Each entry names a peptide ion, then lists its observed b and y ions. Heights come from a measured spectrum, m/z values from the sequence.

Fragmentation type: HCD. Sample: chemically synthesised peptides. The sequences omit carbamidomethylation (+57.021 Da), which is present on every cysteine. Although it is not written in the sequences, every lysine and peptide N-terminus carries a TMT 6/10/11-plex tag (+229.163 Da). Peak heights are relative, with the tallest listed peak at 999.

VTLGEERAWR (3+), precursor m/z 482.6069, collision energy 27
175.119 110 y1+
294.672 120 y4++
329.239 40 b1+
359.193 999 y5++
361.198 30 y2+
430.286 90 b2+
432.235 50 y3+
507.793 70 b7++
543.311 40 b8++
543.370 40 b3+
559.291 60 y9++
600.392 70 b4+
636.351 160 b9++
729.434 330 b5+
858.477 30 b6+

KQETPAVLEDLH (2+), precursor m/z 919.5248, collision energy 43
156.077 999 y1+
269.161 120 y2+
384.188 30 y3+
513.230 10 y4+
557.337 410 b6++
587.428 190 b1+
606.871 120 b7++
626.314 20 y5+
663.413 30 b8++
715.487 110 b2+
785.448 20 b10++
844.529 180 b3+
945.577 100 b4+
1113.667 70 b6+
1212.735 30 b7+
1325.819 10 b8+

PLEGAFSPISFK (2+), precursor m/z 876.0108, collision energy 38
327.223 80 b1+
376.276 999 y1+
440.307 639 b2+
523.344 450 y2+
569.350 839 b3+
610.376 839 y3+
626.371 410 b4+
697.408 619 b5+
723.460 60 y4+
820.513 839 y5+
844.477 460 b6+
907.545 380 y6+
931.509 539 b7+
1028.561 40 b8+
1054.613 180 y7+
1125.651 70 y8+
1141.646 140 b9+
1182.672 250 y9+
1228.677 80 b10+
1311.715 100 y10+
1375.746 30 b11+
1424.799 30 y11+

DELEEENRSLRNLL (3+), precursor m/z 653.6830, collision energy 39
132.102 230 y1+
245.186 110 y2+
345.197 769 b1+
359.229 10 y3+
436.277 50 y7++
474.240 999 b2+
493.299 809 y8++
515.330 130 y4+
557.820 260 y9++
587.324 759 b3+
622.341 290 y10++
628.414 130 y5+
666.317 110 b9++
686.863 80 y11++
715.446 290 y6+
716.366 649 b4+
722.859 110 b10++
743.405 130 y12++
800.910 30 b11++
807.926 200 y13++
845.409 460 b5+
871.547 20 y7+
974.452 170 b6+
1088.495 30 b7+

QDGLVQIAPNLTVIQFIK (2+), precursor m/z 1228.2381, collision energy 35
358.229 161 b1+
376.276 596 y1+
473.256 500 b2+
489.360 226 y2+
530.277 193 b3+
636.428 306 y3+
643.361 628 b4+
742.430 660 b5+
764.487 338 y4+
870.488 967 b6+
877.571 338 y5+
976.639 161 y6+
983.572 838 b7+
1054.609 999 b8+
1077.687 129 y7+
1190.771 64 y8+
1265.705 64 b10+
1378.789 48 b11+
1401.867 758 y10+
1472.904 467 y11+
1479.837 64 b12+
1578.905 64 b13+
1585.988 145 y12+
1714.047 113 y13+
1813.115 64 y14+
1820.048 48 b15+
1967.116 48 b16+

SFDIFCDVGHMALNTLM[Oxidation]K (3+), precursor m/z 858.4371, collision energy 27
376.276 237 y1+
523.311 210 y2+
579.298 210 b3+
583.827 105 y8++
636.395 131 y3+
652.357 237 y9++
680.868 210 y10++
704.332 999 b10++
730.402 289 y11++
737.443 210 y4+
769.852 789 b11++
805.371 920 b12++
839.450 237 b5+
851.486 579 y5+
861.913 631 b13++
918.934 421 b14++
964.570 210 y6+
969.458 158 b15++
998.007 210 y15++
1026.000 131 b16++
1035.607 342 y7+
1114.508 289 b7+
1166.647 131 y8+
1270.598 184 b9+

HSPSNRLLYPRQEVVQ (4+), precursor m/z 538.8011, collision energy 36
147.076 280 y1+
184.118 10 b1++
227.634 10 b2++
246.145 40 y2+
367.229 50 b1+
454.261 30 b2+
454.749 30 b6++
517.630 30 b11+++
560.316 30 b12+++
567.833 20 b8++
603.330 999 b13+++
636.353 400 b14+++
649.364 50 b9++
669.376 170 b15+++
849.968 20 y14++
904.492 10 b13++

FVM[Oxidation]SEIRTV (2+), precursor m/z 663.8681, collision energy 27
219.134 110 y2+
375.235 40 y3+
377.239 220 b1+
476.307 130 b2+
488.319 999 y4+
554.805 370 b7++
605.329 140 b8++
617.362 40 y5+
704.394 40 y6+
710.374 20 b4+
839.417 350 b5+
851.429 40 y7+
950.498 60 y8+
952.501 40 b6+
1108.602 20 b7+

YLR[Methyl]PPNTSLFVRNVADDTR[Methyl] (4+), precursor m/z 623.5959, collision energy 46
189.135 210 y1+
290.182 999 y2+
338.721 20 b3++
387.247 30 b4++
393.234 999 b1+
405.209 100 y3+
492.795 10 b6++
506.318 110 b2+
520.236 20 y4+
543.319 20 b7++
563.333 10 b12+++
586.835 80 b8++
591.273 60 y5+
601.347 10 b13+++
603.815 30 y10++
643.377 70 b9++
676.434 30 b3+
690.342 20 y6+
696.391 40 b16+++
703.873 30 y12++
716.911 60 b10++
734.734 20 b17+++
754.397 30 y13++
766.445 20 b11++
804.385 40 y7+
811.418 40 y14++
859.945 10 y15++
908.471 10 y16++

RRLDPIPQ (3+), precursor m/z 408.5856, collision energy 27
147.076 120 y1+
244.129 779 y2+
271.690 20 b2++
385.745 999 b4++
434.272 120 b5++
454.266 30 y4+
490.814 909 b6++
770.483 10 b4+

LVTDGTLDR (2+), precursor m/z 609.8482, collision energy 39
175.119 999 y1+
290.146 50 y2+
343.254 370 b1+
403.230 20 y3+
442.323 230 b2+
504.278 40 y4+
543.370 70 b3+
561.299 739 y5+
658.397 340 b4+
676.326 30 y6+
715.419 110 b5+
777.374 110 y7+
816.466 150 b6+
876.442 180 y8+
929.551 20 b7+
1044.578 120 b8+

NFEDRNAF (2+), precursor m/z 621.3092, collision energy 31
166.086 180 y1+
237.123 100 y2+
344.213 230 b1+
446.230 569 b5++
491.282 160 b2+
503.251 350 b6++
507.267 729 y4+
538.770 290 b7++
620.324 849 b3+
622.294 699 y5+
735.351 999 b4+
751.337 140 y6+
891.452 40 b5+
898.405 280 y7+

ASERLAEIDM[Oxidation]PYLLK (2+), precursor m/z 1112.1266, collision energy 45
301.207 370 b1+
376.276 949 y1+
388.239 240 b2+
489.360 420 y2+
493.777 110 b7++
517.282 320 b3+
602.444 180 y3+
607.833 400 b9++
673.383 250 b4+
681.350 50 b10++
786.467 60 b5+
857.504 90 b6+
862.560 170 y5+
986.547 470 b7+
1099.631 90 b8+
1214.658 999 b9+